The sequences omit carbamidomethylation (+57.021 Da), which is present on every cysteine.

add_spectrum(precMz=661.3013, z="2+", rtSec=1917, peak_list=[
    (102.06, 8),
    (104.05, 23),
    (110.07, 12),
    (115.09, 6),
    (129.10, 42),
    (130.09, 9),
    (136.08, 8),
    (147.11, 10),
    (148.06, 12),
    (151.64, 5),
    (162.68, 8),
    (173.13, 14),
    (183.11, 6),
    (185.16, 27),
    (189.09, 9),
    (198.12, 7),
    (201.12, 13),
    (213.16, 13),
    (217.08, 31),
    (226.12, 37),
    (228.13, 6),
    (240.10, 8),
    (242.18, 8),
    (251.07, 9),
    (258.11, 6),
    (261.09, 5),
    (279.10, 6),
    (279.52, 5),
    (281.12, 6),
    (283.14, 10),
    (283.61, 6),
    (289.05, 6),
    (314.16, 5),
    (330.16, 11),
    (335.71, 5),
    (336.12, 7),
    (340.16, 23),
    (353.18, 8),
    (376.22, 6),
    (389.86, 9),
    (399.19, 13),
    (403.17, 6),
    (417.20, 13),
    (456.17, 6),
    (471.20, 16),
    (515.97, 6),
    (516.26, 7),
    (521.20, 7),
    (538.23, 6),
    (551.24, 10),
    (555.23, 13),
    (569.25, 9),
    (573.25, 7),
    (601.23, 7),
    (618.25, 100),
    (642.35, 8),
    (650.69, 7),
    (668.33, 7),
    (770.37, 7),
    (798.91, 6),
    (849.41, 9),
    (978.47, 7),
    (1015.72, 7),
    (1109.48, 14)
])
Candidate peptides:
1. SEISSTVPQGGME 0.99
Modified residues: none
Elemental formula: C53H88N14O23S
Matched intensity: 40%
Cleavages seen: 8 of 12
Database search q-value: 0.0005
Protein match: Pre-rRNA-processing protein TSR1 homolog (TSR1, Q2NL82)
Residues: 792-804
Measured neutral mass: 1320.588 Da
Residues whose order the peaks leave open: S1-E2, S5-V7, Q9-G10
Peak annotations: 148.06 y1 +E, 279.10 y2 +M, 336.12 y3 +G, 521.20 y5 +QG, 618.25 y6 +P, 217.08 b2 +SE, 330.16 b3 +I, 417.20 b4 +S, 261.09 y2-H2O, 601.23 y6-NH3, 399.19 b4-H2O, 189.09 a2, 283.14 internal PQG, 340.16 internal PQGG, 471.20 internal PQGGM, 102.06 immonium E, 104.05 immonium M

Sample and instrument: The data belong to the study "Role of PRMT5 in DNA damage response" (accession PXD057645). Derived from Homo sapiens. The sample was digested using trypsin. Instrument used: Orbitrap Exploris 240. Fragmentation used: HCD.